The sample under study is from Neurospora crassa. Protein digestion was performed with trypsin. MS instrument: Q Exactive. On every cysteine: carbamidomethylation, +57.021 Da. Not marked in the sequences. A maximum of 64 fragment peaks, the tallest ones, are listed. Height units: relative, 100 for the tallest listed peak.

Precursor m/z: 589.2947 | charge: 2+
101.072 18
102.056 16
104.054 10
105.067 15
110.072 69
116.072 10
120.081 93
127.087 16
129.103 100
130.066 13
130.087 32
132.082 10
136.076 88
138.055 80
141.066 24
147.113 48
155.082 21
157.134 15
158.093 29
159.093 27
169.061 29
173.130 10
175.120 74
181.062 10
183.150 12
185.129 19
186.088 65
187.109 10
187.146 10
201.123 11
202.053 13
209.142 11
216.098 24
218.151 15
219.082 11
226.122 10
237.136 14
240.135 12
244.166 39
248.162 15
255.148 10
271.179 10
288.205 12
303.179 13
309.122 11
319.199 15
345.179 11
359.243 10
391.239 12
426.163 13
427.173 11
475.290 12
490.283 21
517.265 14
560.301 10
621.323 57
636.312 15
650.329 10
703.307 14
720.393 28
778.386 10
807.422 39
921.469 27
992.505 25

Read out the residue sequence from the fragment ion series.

In neutral form, the 2+ precursor at m/z 589.2947 has a mass of 1176.575 Da.

From a start of water plus a proton (19.018), the y ions read from the C-terminal end:
y1 175.120: +156.102 = R
y2 288.205: +113.085 = L/I
y3 359.243: +71.038 = A
y4 490.283: +131.040 = M
y5 621.323: +131.040 = M
y6 720.393: +99.070 = V
y7 807.422: +87.029 = S
y8 921.469: +114.047 = N
y9 992.505: +71.036 = A
What is left from the last y ion to MH+: 185.08 = a gap, perhaps A + N, or G + Q

Reading, N- to C-terminus: (185.08 Da)ANSVMMALR (unresolved stretches are given as masses). L stands for leucine or isoleucine, which have the same mass.

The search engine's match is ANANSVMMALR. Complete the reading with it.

185.08 Da is AN, whose residues add up to 185.080.
Calculated mass 1176.574 Da; observed 1176.575 Da.

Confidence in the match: 99%
Fragment ions: 104.054: Imm-M, 158.093: a2, 169.061: b2-NH3, 175.120: y1, 186.088: b2, 271.179: y2-NH3, 288.205: y2, 359.243: y3, 490.283: y4, 621.323: y5, 720.393: y6, 807.422: y7, 921.469: y8, 992.505: y9